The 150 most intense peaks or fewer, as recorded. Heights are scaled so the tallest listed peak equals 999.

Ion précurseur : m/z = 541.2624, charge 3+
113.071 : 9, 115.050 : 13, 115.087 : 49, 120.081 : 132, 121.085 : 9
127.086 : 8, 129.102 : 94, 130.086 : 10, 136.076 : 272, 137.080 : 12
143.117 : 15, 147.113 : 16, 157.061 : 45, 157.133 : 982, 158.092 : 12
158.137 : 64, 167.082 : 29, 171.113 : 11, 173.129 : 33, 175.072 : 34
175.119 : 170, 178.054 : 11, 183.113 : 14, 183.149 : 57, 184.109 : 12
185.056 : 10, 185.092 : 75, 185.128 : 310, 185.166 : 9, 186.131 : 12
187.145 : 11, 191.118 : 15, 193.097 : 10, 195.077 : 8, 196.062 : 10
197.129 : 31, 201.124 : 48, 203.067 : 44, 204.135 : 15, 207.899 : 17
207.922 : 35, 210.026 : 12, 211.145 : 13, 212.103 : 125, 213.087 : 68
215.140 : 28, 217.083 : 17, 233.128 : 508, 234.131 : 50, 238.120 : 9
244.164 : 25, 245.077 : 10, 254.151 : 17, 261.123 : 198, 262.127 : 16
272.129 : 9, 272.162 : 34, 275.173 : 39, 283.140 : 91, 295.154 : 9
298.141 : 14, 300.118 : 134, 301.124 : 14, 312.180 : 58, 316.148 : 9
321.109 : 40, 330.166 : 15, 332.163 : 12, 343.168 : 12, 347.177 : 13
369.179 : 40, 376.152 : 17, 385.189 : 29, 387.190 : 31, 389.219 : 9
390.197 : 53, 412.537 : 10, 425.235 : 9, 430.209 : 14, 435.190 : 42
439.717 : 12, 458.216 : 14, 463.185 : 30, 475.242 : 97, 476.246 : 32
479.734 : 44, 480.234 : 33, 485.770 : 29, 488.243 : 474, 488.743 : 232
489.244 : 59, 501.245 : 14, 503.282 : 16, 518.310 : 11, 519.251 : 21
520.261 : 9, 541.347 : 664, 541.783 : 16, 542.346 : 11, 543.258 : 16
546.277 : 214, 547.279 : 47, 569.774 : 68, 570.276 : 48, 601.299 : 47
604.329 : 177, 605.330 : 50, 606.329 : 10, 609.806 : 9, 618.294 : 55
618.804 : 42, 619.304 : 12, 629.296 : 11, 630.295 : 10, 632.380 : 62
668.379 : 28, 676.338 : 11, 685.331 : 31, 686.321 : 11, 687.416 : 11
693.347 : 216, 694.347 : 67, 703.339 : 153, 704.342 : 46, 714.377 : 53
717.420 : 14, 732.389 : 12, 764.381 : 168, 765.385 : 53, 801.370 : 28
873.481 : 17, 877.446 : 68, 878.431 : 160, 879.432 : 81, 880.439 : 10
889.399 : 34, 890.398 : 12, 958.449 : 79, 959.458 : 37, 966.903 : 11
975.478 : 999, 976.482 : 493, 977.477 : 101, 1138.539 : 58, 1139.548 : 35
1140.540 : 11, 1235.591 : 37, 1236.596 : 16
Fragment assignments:
175.119  y1
312.180  y2
475.242  y3
238.120  y3++
546.277  y4
693.347  y5
347.177  y5++
764.381  y6
878.431  y7
439.717  y7++
975.478  y8
488.243  y8++
1138.539  y9
569.774  y9++
1235.591  y10
618.294  y10++
185.128  b2
272.162  b3
387.190  b4
158.092  y1-NH3
295.154  y2-NH3
458.216  y3-NH3
958.449  y8-NH3
479.734  y8-NH3++
254.151  b3-H2O
369.179  b4-H2O
629.296  b6-H2O
157.133  a2
244.164  a3
173.129  int(LS-CO)
175.072  int(SD-CO)
183.113  int(LS-H2O)
184.109  int(PN-CO)
185.056  int(SD-H2O)
185.092  int(DP-CO)
201.124  int(LS)
203.067  int(SD)
212.103  int(PN)
213.087  int(DP)
233.128  int(PY-CO)
261.123  int(PY)
283.140  int(PNA)
298.141  int(LSD-H2O)
300.118  int(SDP)
316.148  int(LSD)
376.152  int(DPY)
430.209  int(PNAF)
463.185  int(SDPY)
501.245  int(PNAFA)
543.258  int(PYPNA)
120.081  F immonium
136.076  Y immonium
121.085  F immonium isotope
137.080  Y immonium isotope
158.137  a2 isotope
186.131  b2 isotope
234.131  int(PY-CO) isotope
262.127  int(PY) isotope
301.124  int(SDP) isotope
476.246  y3 isotope
480.234  y8-NH3++ isotope
488.743  y8++ isotope
489.244  y8++ 2nd isotope
547.279  y4 isotope
570.276  y9++ isotope
694.347  y5 isotope
765.385  y6 isotope
879.432  y7 isotope
880.439  y7 2nd isotope
959.458  y8-NH3 isotope
976.482  y8 isotope
977.477  y8 2nd isotope
1139.548  y9 isotope
1236.596  y10 isotope
Likeliest peptide: ALSDPYPNAFAYHR 99%
Chemical formula: C75H104N20O21
Calculated monoisotopic mass: 1620.7685 Da
Cleavages seen: 12 of 13
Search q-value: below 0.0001
Protein: Methionyl-tRNA formyltransferase (RAM_25660, A0A9R0NZR5)
Residues: 224-237
Protein's organism: Amycolatopsis mediterranei
Residues whose order the peaks leave open: A1-L2

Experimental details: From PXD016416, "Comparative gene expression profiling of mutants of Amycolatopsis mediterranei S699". Sample: Amycolatopsis mediterranei S699. Sample conditions: material: cells. Enzymatic digestion was performed using trypsin. The measurements were made on Q Exactive.